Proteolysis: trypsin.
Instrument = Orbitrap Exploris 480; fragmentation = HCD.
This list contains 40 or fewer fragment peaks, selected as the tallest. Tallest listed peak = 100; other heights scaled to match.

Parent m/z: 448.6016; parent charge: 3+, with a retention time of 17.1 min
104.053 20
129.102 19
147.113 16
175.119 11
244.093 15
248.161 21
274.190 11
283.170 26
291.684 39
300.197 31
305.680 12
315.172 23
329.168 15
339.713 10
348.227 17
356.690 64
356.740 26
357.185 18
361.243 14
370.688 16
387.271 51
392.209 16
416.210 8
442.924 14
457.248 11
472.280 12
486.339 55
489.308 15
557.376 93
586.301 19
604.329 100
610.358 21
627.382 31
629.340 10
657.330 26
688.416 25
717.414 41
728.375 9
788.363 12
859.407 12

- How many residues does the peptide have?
  Residues: 11.

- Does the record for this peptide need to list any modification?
  No, there is none to report.

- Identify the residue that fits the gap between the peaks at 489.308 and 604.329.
  Measured gap 115.021 versus residue mass 115.027: a match to aspartate (D).

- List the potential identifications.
  KKEQLIDQLTK
Match probability: 99%

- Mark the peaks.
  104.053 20 ?
129.102 19 b2++
147.113 16 y1
175.119 11 ?
244.093 15 ?
248.161 21 y2
274.190 11 ?
283.170 26 ?
291.684 39 ?
300.197 31 ?
305.680 12 b5-NH3++
315.172 23 ?
329.168 15 ?
339.713 10 ?
348.227 17 ?
356.690 64 ?
356.740 26 ?
357.185 18 ?
361.243 14 y3
370.688 16 ?
387.271 51 ?
392.209 16 ?
416.210 8 ?
442.924 14 prec-NH3+++
457.248 11 ?
472.280 12 y4-NH3
486.339 55 ?
489.308 15 y4
557.376 93 ?
586.301 19 ?
604.329 100 y5
610.358 21 b5-NH3
627.382 31 b5
629.340 10 ?
657.330 26 ?
688.416 25 ?
717.414 41 y6
728.375 9 ?
788.363 12 ?
859.407 12 ?
Probably co-isolated: GRKDEAMAVLVR [z=3] - y1 175.119, y2 274.190, y3 387.271, b4 457.248, y4 486.339, y5 557.376, b6 657.330, y6 688.416, b8 859.407